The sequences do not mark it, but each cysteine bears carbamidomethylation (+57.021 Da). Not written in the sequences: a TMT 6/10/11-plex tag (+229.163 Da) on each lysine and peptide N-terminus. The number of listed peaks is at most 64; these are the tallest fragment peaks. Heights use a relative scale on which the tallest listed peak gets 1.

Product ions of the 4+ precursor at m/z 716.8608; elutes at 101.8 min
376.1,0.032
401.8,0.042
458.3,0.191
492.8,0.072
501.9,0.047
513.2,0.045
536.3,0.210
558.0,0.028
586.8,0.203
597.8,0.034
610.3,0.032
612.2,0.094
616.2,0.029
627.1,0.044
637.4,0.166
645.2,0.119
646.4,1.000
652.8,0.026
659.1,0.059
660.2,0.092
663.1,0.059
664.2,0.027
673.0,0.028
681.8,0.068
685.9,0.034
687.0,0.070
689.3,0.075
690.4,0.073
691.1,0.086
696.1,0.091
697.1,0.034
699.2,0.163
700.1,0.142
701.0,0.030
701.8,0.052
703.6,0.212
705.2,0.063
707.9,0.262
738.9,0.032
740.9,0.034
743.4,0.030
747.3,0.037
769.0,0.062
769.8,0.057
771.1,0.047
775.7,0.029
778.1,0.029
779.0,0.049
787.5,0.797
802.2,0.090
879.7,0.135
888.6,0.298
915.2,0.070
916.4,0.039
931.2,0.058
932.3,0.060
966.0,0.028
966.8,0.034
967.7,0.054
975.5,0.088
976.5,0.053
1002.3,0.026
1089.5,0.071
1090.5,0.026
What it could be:
  DLACIISSPCQVPPPSGTQNPSGPR 90%
Chemical formula: C118[13C]4H199N34[15N]O40S2
Precursor error: -0.6 ppm
Intensity explained: 47%
Bond coverage: 9 of 24
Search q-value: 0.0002
Protein: NAC-alpha domain-containing protein 1 (Nacad, Q5SWP3)
Protein positions: 1232-1256
Observed mass: 2863.414 Da
Order not fixed by the main ion series: D1-C4, P9-Q11, P14-Q19, P21-R25
Explained peaks: y_5 (513.2); y_6 (627.1); y_12^2 (597.8); y_13^2 (646.4); y_14^2 (696.1); y_17^2 (888.6); y_19^2 (975.5); b_4 (689.3); b_5 (802.2); b_8 (1089.5); b_12^2 (787.5); y_13-H2O^2 (637.4); b_2 or b_6^2 (458.3); b_8 13C (1090.5)

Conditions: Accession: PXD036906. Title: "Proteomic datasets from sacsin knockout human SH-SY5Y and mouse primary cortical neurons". Derived from Mus musculus. The protease here was trypsin. Fragmentation type: CID. Low-resolution MS/MS; allow 0.5 m/z on fragment masses.